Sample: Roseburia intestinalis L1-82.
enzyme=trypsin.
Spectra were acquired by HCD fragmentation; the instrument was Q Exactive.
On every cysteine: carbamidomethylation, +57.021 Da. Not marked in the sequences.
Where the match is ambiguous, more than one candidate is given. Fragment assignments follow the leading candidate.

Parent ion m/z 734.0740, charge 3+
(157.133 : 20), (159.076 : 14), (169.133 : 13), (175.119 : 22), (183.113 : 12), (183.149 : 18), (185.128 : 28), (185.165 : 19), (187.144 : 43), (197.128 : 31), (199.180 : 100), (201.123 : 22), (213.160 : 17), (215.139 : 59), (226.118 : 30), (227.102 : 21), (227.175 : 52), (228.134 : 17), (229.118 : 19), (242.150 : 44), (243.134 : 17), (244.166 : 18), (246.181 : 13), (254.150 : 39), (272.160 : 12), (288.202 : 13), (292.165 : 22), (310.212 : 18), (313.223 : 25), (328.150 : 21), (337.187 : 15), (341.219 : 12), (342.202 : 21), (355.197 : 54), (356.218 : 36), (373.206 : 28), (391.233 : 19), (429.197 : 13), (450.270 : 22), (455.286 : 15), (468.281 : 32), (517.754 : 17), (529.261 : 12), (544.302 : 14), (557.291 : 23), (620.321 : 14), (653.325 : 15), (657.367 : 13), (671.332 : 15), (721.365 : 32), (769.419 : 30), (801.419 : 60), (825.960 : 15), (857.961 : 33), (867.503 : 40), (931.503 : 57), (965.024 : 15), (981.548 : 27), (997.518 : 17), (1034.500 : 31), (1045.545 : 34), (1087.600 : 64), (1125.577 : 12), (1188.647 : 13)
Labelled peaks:
y1 +R	175.119
y5	620.321
y6 +T	721.365
y8 +PI	931.503
y9 +N	1045.545
y14^2	801.419
y15^2 +L	857.961
y17^2 +TI	965.024
b2 +GT	159.076
b3 +I	272.160
b4 +T	373.206
y6-CH4SO	657.367
y8-CH4SO	867.503
y9-CH4SO	981.548
y14-CH4SO^2	769.419
y15-CH4SO^2	825.960
b3-H2O	254.150
b4-H2O	355.197
b5-H2O	468.281
a3	244.166
int. PET	328.150
int. PETT	429.197
int. PETTK	557.291
int. PETTKN	671.332
Interpretation: GTITILPETTKNPITLM(+15.99)GQR - 0.99
Elemental formula: C95H166N26O31S
Error: +3.1 ppm
Matched intensity: 40%
Bonds covered: 10 of 19
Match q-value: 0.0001
Protein match: Thymidylate synthase ThyX (thyX, A0AAQ2Z7A3)
Species: Roseburia intestinalis
Measured neutral mass: 2199.200 Da
Stretches of unproven order: G1-T2, P7-K11, P13-I14, L16-Q19